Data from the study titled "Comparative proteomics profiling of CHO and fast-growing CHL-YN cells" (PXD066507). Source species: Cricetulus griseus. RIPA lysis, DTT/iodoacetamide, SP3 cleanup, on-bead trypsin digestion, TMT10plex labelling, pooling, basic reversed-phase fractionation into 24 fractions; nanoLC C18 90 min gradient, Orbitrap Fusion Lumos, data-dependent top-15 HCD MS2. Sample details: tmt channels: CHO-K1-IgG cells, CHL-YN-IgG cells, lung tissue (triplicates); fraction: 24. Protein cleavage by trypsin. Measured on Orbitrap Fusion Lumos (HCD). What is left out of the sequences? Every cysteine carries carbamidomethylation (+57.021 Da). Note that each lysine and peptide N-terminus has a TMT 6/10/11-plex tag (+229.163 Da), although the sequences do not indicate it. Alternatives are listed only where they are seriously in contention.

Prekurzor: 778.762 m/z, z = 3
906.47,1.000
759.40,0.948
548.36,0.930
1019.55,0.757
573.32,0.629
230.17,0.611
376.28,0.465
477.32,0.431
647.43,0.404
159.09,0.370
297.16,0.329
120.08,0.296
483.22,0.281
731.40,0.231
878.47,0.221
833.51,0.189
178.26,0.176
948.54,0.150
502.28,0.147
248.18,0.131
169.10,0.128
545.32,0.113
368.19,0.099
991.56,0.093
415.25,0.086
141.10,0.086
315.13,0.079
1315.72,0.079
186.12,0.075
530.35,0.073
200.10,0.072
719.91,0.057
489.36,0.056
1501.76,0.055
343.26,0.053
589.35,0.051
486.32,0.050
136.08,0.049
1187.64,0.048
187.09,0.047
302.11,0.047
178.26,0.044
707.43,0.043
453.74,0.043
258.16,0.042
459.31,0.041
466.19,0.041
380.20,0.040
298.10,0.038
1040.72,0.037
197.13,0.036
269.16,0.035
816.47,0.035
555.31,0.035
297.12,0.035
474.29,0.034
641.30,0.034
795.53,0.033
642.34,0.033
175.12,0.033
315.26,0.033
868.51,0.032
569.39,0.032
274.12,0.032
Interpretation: GQSAWFLPAQADWVATK, very high, 99%
Modifications: only the fixed ones
Formula: C104[13C]8H166N24[15N]2O28
Calculated mass: 2333.2574 Da
Intensity explained: 86%
Measured neutral mass: 2333.264 Da
Stretches of unproven order: G1-Q2, P8-A9, Q10-A11
Matched peaks: 120.08: imm F; 141.10: internal PA-CO; 159.09: imm W; 169.10: internal PA; 200.10: internal AQ; 230.17: cleaved tag; 274.12: internal DW-CO; 297.16: internal PAQ; 302.11: internal DW; 315.13: internal QAD; 368.19: internal PAQA; 376.28: y1; 415.25: b2; 459.31: y2-H2O; 474.29: a3; 477.32: y2; 483.22: internal PAQAD; 502.28: b3; 530.35: y3-H2O; 545.32: a4; 548.36: y3; 555.31: b4-H2O; 573.32: b4; 647.43: y4; 731.40: a5; 759.40: b5; 833.51: y5; 878.47: a6; 906.47: b6; 948.54: y6; 991.56: a7; 1019.55: b7; 1187.64: b9; 1501.76: b12